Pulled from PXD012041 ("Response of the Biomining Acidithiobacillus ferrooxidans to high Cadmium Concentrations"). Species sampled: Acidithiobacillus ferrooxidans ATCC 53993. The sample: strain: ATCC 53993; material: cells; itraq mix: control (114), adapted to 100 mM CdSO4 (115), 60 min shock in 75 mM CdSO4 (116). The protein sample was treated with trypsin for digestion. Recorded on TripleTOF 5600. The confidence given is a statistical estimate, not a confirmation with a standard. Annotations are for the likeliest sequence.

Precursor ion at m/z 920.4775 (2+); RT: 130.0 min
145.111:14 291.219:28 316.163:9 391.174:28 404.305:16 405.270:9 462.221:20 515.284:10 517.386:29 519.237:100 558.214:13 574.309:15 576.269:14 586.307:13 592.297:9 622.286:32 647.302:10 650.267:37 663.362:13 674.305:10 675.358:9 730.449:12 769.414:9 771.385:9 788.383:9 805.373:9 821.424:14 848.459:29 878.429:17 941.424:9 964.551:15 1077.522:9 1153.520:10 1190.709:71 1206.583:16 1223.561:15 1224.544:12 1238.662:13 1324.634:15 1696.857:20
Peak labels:
m/z 291.22: y1 +K[+144.1021]
m/z 404.31: y2 +L
m/z 517.39: y3 +L
m/z 1190.71: y9
m/z 391.17: b2 +[+144.1021]-MD
m/z 462.22: b3 +A
m/z 519.24: b4 +G
m/z 650.27: b5 +M
m/z 1224.54: b10
m/z 622.29: a5
m/z 145.11: tag ion
Sequences that fit:
1) [+144.1021]-MDAGMPESFNVLLK[+144.1021], 99%
Mods: an iTRAQ 4-plex tag on the N-terminus and an iTRAQ 4-plex tag on K14; Molecular formula: C76[13C]6H134N18[15N]2O23S2; Precursor mass error: -6.0 ppm; Explained intensity: 51%; Measured neutral mass: 1838.940 Da; Order taken from the database: M1-D2, P6-N10